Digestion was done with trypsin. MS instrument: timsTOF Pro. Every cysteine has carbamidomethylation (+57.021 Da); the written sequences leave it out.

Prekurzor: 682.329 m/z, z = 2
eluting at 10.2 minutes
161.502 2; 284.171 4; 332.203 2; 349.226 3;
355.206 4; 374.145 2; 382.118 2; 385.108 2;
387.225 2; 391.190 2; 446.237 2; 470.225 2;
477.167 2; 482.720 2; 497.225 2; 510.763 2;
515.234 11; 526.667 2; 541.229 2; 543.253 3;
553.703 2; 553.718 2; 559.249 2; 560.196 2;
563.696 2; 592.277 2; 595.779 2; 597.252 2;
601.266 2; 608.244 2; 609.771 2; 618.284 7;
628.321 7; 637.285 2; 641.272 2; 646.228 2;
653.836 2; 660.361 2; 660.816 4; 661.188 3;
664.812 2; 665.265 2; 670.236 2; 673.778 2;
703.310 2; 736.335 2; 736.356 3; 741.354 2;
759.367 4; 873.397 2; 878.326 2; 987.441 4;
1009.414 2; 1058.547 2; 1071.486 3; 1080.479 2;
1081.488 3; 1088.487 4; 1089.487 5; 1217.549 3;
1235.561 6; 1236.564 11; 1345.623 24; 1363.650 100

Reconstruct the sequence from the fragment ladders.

The 2+ precursor at m/z 682.329 corresponds to a neutral mass of 1362.643 Da.

y ladder (C-terminus first), start = water + proton (19.018):
y2 284.171: +265.153 = a gap that could be H + K
y3 355.206: +71.035 = A
y4 515.234: +160.028 = C(+57.02)
y5 628.321: +113.087 = L/I
y6 759.367: +131.046 = M
y7 873.397: +114.030 = N
y8 987.441: +114.044 = N
y9 1088.487: +101.046 = T
y10 1235.561: +147.074 = F
Step from the final y ion to the whole peptide (MH+): 128.09 = K

b-ion series, N-terminus onward, starting at 1.007 (a proton):
b? 736.335: +735.328 = a gap, left open
b? 1080.479: +344.144 = a gap, left open
b? 1217.549: +137.070 = H
From the last b ion to the whole peptide (MH+ - H2O): 128.09 = K

The peptide in the match is KFTNNMICAHK, at 1362.654 Da by calculation. The masses do not tell L from I, so that choice is not read from the ladders.

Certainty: 99%
What each peak is:
- 1363.650: parent
- 515.234: y(4)
- 618.284: y(10)²⁺
- 628.321: y(5)
- 1235.561: y(10)
- 1089.487: y(9) M+1
- 759.367: y(6)
- 284.171: y(2)
- 987.441: y(8)
- 1088.487: y(9)
- 355.206: y(3)
- 1217.549: b(10)
- 349.226: a(3)
- 873.397: y(7)
- 609.771: y(10)-NH3²⁺
- 1080.479: b(9)
- 497.225: y(4)-H2O
- 736.335: b(6)